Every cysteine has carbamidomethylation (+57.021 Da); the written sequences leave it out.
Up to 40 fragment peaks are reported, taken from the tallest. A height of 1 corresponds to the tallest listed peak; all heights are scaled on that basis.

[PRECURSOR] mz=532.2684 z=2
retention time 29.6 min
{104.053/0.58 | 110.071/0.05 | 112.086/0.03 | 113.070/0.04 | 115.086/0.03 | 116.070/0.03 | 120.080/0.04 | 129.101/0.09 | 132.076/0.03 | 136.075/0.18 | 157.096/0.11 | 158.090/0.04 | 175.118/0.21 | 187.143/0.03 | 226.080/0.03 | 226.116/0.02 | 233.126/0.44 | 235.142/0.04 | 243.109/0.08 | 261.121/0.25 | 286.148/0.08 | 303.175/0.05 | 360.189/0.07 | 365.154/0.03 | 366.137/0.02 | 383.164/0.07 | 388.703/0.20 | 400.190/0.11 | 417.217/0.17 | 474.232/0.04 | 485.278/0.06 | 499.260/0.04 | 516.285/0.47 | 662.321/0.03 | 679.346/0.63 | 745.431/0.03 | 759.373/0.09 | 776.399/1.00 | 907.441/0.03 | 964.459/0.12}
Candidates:
* VGMPYVNQR [99%]
Modifications: none; Theoretical neutral mass: 1062.5280 Da; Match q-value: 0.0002; Protein's organism: Streptomyces coelicolor; Precursor neutral mass: 1062.522 Da; Stretches of unproven order: none
Fragment annotation: 776.40 is y6; 679.35 is y5; 104.05 is immonium M; 516.29 is y4; 233.13 is int. PY-CO; 261.12 is int. PY; 175.12 is y1; 388.70 is y6(2+); 136.08 is immonium Y; 417.22 is y3; 964.46 is y8; 400.19 is y3-NH3; 157.10 is b2; 129.10 is a2; 759.37 is y6-NH3; 286.15 is y2-NH3; 243.11 is int. NQ; 360.19 is int. PYV; 303.18 is y2; 158.09 is y1-NH3; 499.26 is y4-NH3; 474.23 is int. PYVN; 112.09 is immonium R-NH3; 662.32 is y5-NH3; 907.44 is y7

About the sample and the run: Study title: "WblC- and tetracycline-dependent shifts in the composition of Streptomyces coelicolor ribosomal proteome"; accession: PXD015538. The specimen is from Streptomyces coelicolor A3(2). The study tests whether the antibiotic-responsive transcription factor WblC (WhiB7) changes the protein composition of ribosomes during tetracycline stress in Streptomyces coelicolor. 70S ribosome fractions from untreated wild type, tetracycline-treated wild type and tetracycline-treated ΔwblC cells were compared by label-free quantitative proteomics. Conditions of this sample: strain: A3(2); material: 70S ribosome fraction; genotype: wild type; treatment: untreated. The sample was digested using trypsin. Recorded with HCD fragmentation (instrument: Q Exactive).